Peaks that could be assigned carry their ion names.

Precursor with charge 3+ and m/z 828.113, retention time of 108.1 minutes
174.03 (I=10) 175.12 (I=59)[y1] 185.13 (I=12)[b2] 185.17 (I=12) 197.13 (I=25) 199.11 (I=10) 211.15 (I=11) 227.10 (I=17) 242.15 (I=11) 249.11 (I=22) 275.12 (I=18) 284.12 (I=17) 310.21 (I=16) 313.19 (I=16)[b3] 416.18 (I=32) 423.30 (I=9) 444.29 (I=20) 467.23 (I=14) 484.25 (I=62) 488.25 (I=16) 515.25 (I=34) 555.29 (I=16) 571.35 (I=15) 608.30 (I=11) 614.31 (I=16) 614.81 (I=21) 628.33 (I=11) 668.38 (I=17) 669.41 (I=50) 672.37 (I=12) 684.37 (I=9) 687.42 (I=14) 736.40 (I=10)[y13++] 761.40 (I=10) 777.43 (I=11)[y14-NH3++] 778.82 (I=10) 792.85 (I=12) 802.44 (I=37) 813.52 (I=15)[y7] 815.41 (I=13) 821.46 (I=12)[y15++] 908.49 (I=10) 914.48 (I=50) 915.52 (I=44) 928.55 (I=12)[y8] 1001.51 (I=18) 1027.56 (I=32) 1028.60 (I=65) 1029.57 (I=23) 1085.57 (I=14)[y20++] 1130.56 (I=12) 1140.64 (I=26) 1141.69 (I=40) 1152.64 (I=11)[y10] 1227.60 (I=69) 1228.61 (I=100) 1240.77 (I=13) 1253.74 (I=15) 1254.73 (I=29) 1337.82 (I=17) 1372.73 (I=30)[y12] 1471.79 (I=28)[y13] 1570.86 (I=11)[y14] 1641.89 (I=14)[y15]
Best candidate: ALQAGDVWAVVGYSHDLVLLAER (high)
Modifications: none | Elemental formula: C113H176N30O33 | Bond coverage: 10 of 22 | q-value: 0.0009 | Protein: Uncharacterized protein (CHLRE_06g292100v5, A0A2K3DQC4) | Position in protein: 307-329 | Order not shown by the fragments: A1-L2, A4-W8, G12-Y13, S14-H15, L17-E22
Probably mixed in: KGDLNVGMVLILPEGFELAPPDR (3+, m/z 827.45): y4 484.25, y5 555.29, y6 668.38, b7 684.37, b8 815.41, b9 914.48, y9 1001.51, b10 1027.56, y10 1130.56, b11 1140.64, y11 1227.60, b12 1253.74

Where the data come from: Species: Chlamydomonas reinhardtii. The protease here was trypsin. Note that the instrument was Orbitrap Exploris 480.